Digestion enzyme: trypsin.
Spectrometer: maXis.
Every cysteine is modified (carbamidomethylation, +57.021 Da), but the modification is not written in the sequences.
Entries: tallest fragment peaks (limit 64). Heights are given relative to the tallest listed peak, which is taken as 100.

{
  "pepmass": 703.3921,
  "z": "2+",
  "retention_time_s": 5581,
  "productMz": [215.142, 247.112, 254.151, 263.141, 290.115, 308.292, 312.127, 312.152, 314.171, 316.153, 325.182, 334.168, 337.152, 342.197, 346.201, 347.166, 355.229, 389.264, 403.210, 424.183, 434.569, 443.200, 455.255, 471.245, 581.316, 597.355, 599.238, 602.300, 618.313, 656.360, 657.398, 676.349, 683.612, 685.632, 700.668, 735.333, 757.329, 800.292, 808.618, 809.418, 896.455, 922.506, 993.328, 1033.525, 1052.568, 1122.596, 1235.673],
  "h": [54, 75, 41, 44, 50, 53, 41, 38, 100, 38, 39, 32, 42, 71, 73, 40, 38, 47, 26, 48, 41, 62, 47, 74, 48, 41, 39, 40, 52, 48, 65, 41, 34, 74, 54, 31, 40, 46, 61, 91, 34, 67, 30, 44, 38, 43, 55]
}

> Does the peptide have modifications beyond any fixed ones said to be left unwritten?
No, there is none to report.

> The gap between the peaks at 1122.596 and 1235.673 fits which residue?
With a residue mass of 113.084, leucine or isoleucine (L/I) matches the gap of 113.077.

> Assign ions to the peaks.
[(355.229, "b(4)"), (581.316, "y(5)"), (597.355, "b(6)"), (809.418, "y(7)"), (922.506, "y(8)"), (1033.525, "y(9)-H2O"), (1122.596, "y(10)"), (1235.673, "y(11)")]

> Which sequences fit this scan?
1) GILAEILDFVMGK	0.99

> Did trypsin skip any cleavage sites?
Missed sites: 0.

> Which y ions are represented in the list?
y5, y7, y8, y10 and y11.